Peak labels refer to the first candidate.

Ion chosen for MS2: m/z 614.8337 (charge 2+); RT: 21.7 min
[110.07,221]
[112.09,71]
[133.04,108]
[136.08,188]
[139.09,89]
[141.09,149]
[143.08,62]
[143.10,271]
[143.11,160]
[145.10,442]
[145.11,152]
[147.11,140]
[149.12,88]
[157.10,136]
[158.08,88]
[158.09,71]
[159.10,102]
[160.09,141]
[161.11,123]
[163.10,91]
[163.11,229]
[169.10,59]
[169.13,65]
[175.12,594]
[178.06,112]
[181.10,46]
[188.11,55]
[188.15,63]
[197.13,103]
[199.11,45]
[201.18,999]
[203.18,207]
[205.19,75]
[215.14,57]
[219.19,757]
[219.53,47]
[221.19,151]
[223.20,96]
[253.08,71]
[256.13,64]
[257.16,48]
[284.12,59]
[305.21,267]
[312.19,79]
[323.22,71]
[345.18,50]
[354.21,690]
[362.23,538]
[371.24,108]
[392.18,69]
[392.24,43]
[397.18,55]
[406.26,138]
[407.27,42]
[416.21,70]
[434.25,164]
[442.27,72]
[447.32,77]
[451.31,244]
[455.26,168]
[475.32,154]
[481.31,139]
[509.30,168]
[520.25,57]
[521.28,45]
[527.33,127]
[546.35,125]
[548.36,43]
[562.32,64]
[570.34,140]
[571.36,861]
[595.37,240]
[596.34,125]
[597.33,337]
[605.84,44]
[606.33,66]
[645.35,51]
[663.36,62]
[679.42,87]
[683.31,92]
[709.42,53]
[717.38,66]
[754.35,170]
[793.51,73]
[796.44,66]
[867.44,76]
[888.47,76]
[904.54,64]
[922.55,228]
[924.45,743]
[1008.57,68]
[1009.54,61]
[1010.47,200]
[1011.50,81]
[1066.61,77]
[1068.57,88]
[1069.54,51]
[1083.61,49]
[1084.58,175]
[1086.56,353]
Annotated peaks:
  175.12 y(1) +R
  520.25 y(5)
  683.31 y(6) +Y
  754.35 y(7) +A
  867.44 y(8) +L
  362.23 b(1) +[iTRAQ8plex]-G
  475.32 b(2) +L
  546.35 b(3) +A
  709.42 b(4) +Y
  796.44 b(5) +S
  158.09 y(1)-NH3
  447.32 a(2)
  112.09 imm(R-NH3)
  136.08 imm(Y)
Hits:
#1 [iTRAQ8plex]-GLAYSGSNR - 80%
Measured neutral mass: 1227.653 Da

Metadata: The sample was sourced from Penaeus vannamei. Sample details: material: hepatopancreas; treatment: white spot syndrome virus infection; time: 12 h post infection. The protein sample was treated with trypsin for digestion. Instrument of acquisition: Q Exactive HF.